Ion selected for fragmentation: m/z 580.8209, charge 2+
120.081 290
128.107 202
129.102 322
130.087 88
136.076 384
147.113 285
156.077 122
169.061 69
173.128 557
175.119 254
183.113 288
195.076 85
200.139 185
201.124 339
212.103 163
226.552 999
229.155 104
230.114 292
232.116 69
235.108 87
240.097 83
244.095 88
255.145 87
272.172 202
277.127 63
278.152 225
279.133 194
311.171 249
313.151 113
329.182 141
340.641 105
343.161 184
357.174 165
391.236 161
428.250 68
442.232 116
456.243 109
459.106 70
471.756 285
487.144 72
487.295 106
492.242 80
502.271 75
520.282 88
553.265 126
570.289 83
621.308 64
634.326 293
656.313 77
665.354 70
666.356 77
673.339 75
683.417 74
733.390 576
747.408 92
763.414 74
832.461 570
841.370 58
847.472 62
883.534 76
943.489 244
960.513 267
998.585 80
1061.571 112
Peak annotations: 147.113 y1 +K, 278.152 y2 +M, 391.236 y3 +I, 520.282 y4 +E, 634.326 y5 +N, 733.390 y6 +V, 832.461 y7 +V, 960.513 y8 +Q, 1061.571 y9 +T, 201.124 b2 +VT, 329.182 b3 +Q, 428.250 b4 +V, 129.102 y1-H2O, 130.087 y1-NH3, 502.271 y4-H2O, 943.489 y8-NH3, 471.756 y8-H2O++, 183.113 b2-H2O, 311.171 b3-H2O, 173.128 a2, 212.103 int TQ-H2O, 230.114 int TQ, 244.095 int NE, 343.161 int VNE, 357.174 int NEI, 442.232 int VVNE, 456.243 int VNEI
Peptide matches:
#1 VTQVVNEIMK: 0.99
Modified residues: none; Elemental formula: C50H89N13O16S; Bonds covered: 9 of 9; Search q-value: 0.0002; Source protein: RND transporter (CBS1_00335, A0ABX5QPI9); Species: Fervidobacterium changbaicum; Residues whose order the peaks leave open: none

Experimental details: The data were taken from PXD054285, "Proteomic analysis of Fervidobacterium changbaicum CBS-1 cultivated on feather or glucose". The sample under study is from Fervidobacterium changbaicum. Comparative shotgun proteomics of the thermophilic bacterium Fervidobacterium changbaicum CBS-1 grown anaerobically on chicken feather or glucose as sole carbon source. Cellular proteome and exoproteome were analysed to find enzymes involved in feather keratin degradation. Sample details: strain: CBS-1; genome: CP026721. Proteins were proteolysed with trypsin. Instrument | Orbitrap Exploris 480.